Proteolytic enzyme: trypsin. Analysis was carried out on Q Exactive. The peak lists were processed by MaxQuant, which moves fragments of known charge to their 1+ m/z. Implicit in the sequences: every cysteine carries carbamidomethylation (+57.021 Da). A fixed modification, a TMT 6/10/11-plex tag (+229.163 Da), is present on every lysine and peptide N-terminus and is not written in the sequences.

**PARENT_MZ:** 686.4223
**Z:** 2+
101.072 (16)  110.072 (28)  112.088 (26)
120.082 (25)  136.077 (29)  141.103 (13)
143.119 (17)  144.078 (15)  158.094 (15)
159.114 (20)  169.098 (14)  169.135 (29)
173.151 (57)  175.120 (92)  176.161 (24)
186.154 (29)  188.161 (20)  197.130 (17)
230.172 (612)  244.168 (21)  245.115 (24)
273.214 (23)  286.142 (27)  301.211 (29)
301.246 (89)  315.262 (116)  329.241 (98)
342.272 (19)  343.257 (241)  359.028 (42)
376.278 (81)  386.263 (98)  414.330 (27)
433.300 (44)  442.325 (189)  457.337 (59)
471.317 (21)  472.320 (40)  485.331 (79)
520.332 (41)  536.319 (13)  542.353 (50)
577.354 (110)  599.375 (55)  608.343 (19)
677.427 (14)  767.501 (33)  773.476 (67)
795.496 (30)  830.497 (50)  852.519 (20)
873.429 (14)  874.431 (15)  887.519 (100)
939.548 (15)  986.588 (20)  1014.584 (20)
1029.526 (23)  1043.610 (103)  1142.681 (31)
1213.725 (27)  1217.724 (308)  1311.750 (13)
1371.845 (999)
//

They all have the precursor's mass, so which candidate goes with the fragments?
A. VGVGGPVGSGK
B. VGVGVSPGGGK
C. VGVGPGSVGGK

VGVGGPVGSGK, choice A. Ion types: b and y; matched: 17 for A, 11 for B and 11 for C.

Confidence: 99%
Peaks accounted for:
230.172	cleaved tag
301.246	a1
329.241	b1
376.278	y1
386.263	b2
433.300	y2
457.337	a3
485.331	b3
520.332	y3
542.353	b4
577.354	y4
599.375	b5
767.501	a7
773.476	y6
795.496	b7
830.497	y7
852.519	b8
887.519	y8
939.548	b9
986.588	y9
1043.610	y10
1371.845	parent